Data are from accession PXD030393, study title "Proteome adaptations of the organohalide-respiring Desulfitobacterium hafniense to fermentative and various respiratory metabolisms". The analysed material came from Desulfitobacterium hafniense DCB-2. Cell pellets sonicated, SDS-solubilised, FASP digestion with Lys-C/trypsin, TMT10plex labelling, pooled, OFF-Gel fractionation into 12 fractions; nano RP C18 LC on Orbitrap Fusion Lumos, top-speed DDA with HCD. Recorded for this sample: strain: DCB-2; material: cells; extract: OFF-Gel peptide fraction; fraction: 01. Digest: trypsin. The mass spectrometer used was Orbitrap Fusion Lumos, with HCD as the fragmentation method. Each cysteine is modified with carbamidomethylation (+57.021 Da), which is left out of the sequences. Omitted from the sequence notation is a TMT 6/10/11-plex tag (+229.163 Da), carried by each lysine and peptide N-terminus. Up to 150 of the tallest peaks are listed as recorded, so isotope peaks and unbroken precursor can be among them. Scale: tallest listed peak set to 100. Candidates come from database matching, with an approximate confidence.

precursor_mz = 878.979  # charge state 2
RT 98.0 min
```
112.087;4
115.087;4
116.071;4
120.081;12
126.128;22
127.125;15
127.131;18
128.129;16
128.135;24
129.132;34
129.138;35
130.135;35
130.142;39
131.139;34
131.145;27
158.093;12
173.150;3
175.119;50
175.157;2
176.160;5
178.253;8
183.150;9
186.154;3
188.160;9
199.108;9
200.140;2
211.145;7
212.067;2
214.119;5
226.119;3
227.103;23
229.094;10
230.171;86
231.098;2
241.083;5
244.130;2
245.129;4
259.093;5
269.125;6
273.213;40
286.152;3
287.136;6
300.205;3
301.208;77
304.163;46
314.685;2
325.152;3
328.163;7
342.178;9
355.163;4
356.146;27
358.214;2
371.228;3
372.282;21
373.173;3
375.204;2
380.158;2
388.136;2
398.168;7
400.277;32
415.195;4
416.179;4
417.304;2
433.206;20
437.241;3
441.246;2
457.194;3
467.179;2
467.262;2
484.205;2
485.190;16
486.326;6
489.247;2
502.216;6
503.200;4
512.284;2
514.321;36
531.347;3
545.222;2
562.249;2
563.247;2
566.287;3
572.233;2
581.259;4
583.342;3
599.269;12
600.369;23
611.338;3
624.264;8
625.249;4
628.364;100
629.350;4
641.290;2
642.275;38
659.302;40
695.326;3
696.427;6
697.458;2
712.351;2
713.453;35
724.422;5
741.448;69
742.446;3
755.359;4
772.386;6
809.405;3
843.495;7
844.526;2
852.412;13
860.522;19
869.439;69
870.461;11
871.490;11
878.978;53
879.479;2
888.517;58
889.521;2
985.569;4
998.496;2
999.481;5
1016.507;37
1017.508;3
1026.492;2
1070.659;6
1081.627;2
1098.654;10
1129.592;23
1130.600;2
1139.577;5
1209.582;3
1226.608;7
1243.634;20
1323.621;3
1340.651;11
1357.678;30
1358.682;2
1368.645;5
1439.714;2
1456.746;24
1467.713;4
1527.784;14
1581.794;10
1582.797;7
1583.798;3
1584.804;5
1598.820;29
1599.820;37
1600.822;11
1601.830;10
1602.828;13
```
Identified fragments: b4 = 628.364; cleaved tag = 230.171; b1 = 301.208; y7 = 869.439; b5 = 741.448; b6 = 888.517; p++ = 878.978; y1 = 175.119; y2 = 304.163; a1 = 273.213; y5 = 659.302; reporter ion = 130.142; y5-NH3 = 642.275; y8 = 1016.507; b3 = 514.321; a5 = 713.453; reporter ion = 129.138; reporter ion = 130.135; reporter ion = 131.139; reporter ion = 129.132; b2 = 400.277; y11 = 1357.678; reporter ion = 131.145; int PEE = 356.146; y12 = 1456.746; reporter ion = 128.135; int PE = 227.103; a4 = 600.369; y9 = 1129.592; reporter ion = 126.128; a2 = 372.282; y3 = 433.206; y10 = 1243.634; a6 = 860.522; reporter ion = 127.131; int PEEE = 485.190; reporter ion = 128.129; reporter ion = 127.125; y7-NH3 = 852.412; imm. F = 120.081; y1-NH3 = 158.093; y11-NH3 = 1340.651; b6-NH3 = 871.490; p-NH3++ = 870.461; int NN = 229.094; b8 = 1098.654; int PE-CO = 199.108; int NNL = 342.178; int PL-CO = 183.150; y10-NH3 = 1226.608; int PL = 211.145; int VNN = 328.163; y2-NH3 = 287.136; a3 = 486.326; a8 = 1070.659; y6 = 772.386; int EE = 259.093; int EE-H2O = 241.083; y8-NH3 = 999.481; int VN = 214.119; b5-NH3 = 724.422; imm. R-NH3 = 112.087; y3-NH3 = 416.179; b7 = 985.569; int FP = 245.129; y6-NH3 = 755.359; y3-H2O = 415.195; int PLPE = 437.241; b4-NH3 = 611.338; y2-H2O = 286.152; int PLPEEE = 695.326; int PLPEE = 566.287; y8 M+1 = 1017.508; b5 M+1 = 742.446; int LFP = 358.214; y11 M+1 = 1358.682; y9 M+1 = 1130.600; y4 = 562.249; int EEE = 388.136; int EE-CO = 231.098; y4-NH3 = 545.222; p++ M+1 = 879.479; b6 M+1 = 889.521; y12-NH3 = 1439.714; b8-NH3 = 1081.627; int NNLF = 489.247; y5-H2O = 641.290; int VNNL = 441.246; y8-H2O = 998.496; int NLF = 375.204
Match: AVNNLFPLPEEER
How sure: confident
Other contenders: -
Modifications: only the fixed ones | Monoisotopic mass: 1755.9358 Da | Intensity explained: 84% | Cleavages seen: 12 of 12 | Protein: DNA topoisomerase (ATP-hydrolyzing) (Dhaf_2677, B8FW91) | Position in protein: 583-595 | Residues the ladder does not order: none